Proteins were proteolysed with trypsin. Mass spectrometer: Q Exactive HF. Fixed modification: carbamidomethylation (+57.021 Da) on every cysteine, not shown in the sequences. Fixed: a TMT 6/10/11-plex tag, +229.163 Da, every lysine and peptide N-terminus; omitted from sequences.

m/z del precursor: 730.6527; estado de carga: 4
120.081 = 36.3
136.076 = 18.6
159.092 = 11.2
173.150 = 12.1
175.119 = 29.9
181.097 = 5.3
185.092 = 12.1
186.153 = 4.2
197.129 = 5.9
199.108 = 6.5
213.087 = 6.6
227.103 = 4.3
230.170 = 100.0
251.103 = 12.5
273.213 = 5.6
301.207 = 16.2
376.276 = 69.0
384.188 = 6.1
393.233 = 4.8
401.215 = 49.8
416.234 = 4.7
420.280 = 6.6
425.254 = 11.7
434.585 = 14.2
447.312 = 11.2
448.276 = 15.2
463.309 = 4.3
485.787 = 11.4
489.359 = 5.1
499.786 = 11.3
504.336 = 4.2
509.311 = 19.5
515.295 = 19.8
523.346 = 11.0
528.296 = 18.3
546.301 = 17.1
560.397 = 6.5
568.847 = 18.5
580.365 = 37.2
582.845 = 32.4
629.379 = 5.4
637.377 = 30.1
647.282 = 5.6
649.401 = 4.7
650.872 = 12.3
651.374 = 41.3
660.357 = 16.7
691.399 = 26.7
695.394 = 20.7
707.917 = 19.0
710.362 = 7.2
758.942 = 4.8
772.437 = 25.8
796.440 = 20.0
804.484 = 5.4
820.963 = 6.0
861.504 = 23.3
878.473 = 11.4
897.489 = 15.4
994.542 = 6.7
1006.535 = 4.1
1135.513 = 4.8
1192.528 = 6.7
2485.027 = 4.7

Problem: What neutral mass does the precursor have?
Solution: The m/z less the proton mass (1.00728), all multiplied by 4, is 2918.582 Da.

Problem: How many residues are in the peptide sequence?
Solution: 20 residues in total.

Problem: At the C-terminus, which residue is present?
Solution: Lysine, written K.

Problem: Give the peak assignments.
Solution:
- 230.170: whole tag
- 376.276: y1+
- 651.374: b7++
- 580.365: y3+
- 120.081: immonium F
- 582.845: b6++
- 772.437: b9++
- 695.394: y4+
- 796.440: y5+
- 515.295: b9+++
- 509.311: b5++
- 707.917: b8++
- 546.301: y8++
- 660.357: b4+
- 301.207: b1+
- 897.489: y6+
- 448.276: b2+
- 434.585: b7+++
- 185.092: int. SP
- 523.346: y2+
- 994.542: y7+
- 213.087: int. PD
- 420.280: a2+
- 199.108: int. PT
- 820.963: b10++
- 273.213: a1+
- 181.097: int. PT-H2O
- 227.103: int. EP

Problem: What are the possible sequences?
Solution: {"AFPDKFHLEPTSPPTTDGFK": "99%"}

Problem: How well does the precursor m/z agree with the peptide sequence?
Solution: m/z (calc) = 730.6519; error = +1.0 ppm.

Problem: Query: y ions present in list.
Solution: y1, y2, y3, y4, y5, y6, y7 and y8.

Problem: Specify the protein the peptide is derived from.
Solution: Glycogen [starch] synthase, liver (Gys2, Q8VCB3), residues 616 to 635.